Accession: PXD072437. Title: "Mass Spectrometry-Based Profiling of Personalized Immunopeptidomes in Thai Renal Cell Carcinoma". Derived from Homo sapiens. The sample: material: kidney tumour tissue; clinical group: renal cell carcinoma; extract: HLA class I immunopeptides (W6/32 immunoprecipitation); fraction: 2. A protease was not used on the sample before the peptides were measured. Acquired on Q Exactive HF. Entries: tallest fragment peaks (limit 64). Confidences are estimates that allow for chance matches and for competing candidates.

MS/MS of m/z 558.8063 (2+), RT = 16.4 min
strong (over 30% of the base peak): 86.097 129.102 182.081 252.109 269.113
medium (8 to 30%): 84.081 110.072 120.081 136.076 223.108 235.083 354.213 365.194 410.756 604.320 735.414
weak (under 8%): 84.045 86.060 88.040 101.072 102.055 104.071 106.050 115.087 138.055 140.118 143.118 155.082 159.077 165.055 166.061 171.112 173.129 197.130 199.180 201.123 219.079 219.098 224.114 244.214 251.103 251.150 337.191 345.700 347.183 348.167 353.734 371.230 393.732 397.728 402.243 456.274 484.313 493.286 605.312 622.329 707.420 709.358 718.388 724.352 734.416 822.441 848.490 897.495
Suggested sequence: NHLKEIISY
How sure: 0.99
Modified residues: none; Protein's organism: Homo sapiens; Residues whose order the peaks leave open: N1-H2
Assigned peaks:
E-H2O immonium 84.05
K-NH3 immonium 84.08
L/I immonium 86.10
E immonium 102.06
H immonium 110.07
Y immonium 136.08
int. IS-CO 173.13
y1 182.08
int. IS 201.12
a2 224.11
b2-NH3 235.08
y2-H2O 251.10
int. HL 251.15
b2 252.11
y2 269.11
b3-H2O 347.18
b3-NH3 348.17
b3 365.19
int. LKE 371.23
int. LKEI 484.31
b4 493.29
b5-H2O 604.32
b5 622.33
a6 707.42
b6-NH3 718.39
b6 735.41
b7 848.49